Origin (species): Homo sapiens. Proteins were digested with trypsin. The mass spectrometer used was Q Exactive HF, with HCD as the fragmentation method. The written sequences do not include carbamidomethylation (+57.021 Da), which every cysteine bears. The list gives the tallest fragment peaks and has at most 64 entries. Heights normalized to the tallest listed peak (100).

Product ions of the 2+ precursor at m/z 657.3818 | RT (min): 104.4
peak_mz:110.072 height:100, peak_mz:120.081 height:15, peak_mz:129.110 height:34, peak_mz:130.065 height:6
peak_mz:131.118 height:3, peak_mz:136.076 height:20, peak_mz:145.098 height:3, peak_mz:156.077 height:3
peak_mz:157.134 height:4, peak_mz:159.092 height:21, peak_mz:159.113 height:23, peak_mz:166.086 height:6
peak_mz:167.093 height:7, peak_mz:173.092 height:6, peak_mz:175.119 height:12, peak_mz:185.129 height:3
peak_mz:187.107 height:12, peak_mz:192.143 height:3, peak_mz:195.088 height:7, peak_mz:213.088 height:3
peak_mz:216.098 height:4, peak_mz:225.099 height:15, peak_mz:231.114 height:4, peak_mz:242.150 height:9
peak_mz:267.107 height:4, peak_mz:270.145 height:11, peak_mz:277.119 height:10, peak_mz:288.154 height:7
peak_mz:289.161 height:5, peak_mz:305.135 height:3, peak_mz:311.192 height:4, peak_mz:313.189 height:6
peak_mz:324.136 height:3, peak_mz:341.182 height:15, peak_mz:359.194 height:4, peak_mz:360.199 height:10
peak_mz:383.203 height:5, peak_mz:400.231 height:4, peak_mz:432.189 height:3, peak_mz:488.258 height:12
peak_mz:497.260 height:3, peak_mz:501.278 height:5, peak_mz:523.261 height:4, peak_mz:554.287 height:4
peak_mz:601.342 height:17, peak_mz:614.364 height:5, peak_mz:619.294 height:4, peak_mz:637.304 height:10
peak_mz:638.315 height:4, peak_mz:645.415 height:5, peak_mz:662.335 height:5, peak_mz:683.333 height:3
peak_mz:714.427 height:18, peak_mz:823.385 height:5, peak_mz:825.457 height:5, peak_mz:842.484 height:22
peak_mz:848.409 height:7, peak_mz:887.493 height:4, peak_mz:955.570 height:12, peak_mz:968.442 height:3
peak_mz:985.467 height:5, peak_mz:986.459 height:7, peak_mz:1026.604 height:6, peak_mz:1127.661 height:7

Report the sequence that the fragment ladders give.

A neutral mass of 1312.749 Da follows from the precursor at m/z 657.3818 with charge 2+.

y ladder, starting at 19.018 for water plus a proton, read from the C-terminus:
y1 175.119: +156.101 = R
y2 289.161: +114.042 = N
y3 360.199: +71.038 = A
y4 488.258: +128.059 = Q
y5 601.342: +113.084 = L/I
y6 714.427: +113.085 = L/I
y7 842.484: +128.057 = Q
y8 955.570: +113.086 = L/I
y9 1026.604: +71.034 = A
y10 1127.661: +101.057 = T
Delta (MH+ - last y): 186.10 = a gap that may be W, or S + V (this step gives no order)

In the b series, reading runs from the N-terminus and begins at a proton (1.007):
b2 187.107: +186.100 = a gap that may be S + V (this step gives no order)
b3 288.154: +101.047 = T
b4 359.194: +71.040 = A

These singly charged ions give only part of the sequence: <186.100>TALQLLQANR. Any L could be I.

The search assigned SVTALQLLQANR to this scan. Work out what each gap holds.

The gap of 186.100 is SV, calculated 186.100.
Its calculated mass is 1312.746 Da, and the precursor gives 1312.749.

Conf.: 99%
Annotation:
175.12: y1
289.16: y2
360.20: y3
488.26: y4
601.34: y5
714.43: y6
842.48: y7
955.57: y8
1026.60: y9
1127.66: y10
187.11: b2
288.15: b3
359.19: b4
825.46: y7-NH3
270.15: b3-H2O
341.18: b4-H2O
159.11: a2
313.19: int ALQ